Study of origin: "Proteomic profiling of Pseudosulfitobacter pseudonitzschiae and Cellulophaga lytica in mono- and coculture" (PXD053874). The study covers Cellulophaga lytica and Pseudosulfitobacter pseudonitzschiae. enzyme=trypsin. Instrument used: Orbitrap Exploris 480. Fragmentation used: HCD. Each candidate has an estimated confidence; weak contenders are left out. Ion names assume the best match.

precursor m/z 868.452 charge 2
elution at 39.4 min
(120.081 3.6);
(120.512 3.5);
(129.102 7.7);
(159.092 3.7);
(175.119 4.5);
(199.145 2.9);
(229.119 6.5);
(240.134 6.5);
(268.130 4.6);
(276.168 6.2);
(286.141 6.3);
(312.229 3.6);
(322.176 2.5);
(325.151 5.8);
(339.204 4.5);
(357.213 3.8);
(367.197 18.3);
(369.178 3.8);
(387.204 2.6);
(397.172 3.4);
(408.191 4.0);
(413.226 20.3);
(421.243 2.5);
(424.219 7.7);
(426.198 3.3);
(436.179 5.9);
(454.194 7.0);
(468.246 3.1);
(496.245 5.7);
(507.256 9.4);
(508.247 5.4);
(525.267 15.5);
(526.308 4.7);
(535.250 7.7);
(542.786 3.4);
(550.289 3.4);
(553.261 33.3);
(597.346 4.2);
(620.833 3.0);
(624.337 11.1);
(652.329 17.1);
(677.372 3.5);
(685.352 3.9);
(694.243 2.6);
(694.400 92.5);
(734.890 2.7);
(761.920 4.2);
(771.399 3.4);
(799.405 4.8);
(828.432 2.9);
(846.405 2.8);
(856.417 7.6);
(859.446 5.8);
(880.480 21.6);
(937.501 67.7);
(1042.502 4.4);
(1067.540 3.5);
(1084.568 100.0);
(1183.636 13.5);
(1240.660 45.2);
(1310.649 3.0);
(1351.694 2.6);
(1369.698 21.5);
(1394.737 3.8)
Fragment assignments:
- Imm-F, 120.081
- Imm-W, 159.092
- y(1)+, 175.119
- internal VE, 229.119
- a(3)+, 240.134
- b(3)+, 268.130
- y(2)+, 276.168
- internal VEG, 286.141
- a(4)+, 339.204
- b(4)+, 367.197
- y(3)+, 413.226
- a(5)+, 468.246
- b(5)+, 496.245
- a(6)+, 525.267
- y(4)+, 526.308
- b(6)-H2O+, 535.250
- y(9)++, 542.786
- b(6)+, 553.261
- y(5)+, 597.346
- y(11)++, 620.833
- a(7)+, 624.337
- b(7)+, 652.329
- y(6)-NH3+, 677.372
- y(12)++, 685.352
- y(6)+, 694.400
- y(13)++, 734.890
- a(8)+, 771.399
- b(8)+, 799.405
- b(9)+, 856.417
- precursor-H2O++, 859.446
- y(7)+, 880.480
- y(8)+, 937.501
- b(10)+, 1042.502
- y(9)-NH3+, 1067.540
- y(9)+, 1084.568
- y(10)+, 1183.636
- y(11)+, 1240.660
- y(12)-H2O+, 1351.694
- y(12)+, 1369.698
Sequence: N(-17.03)GIVEGVFGWPAIHTR - 0.70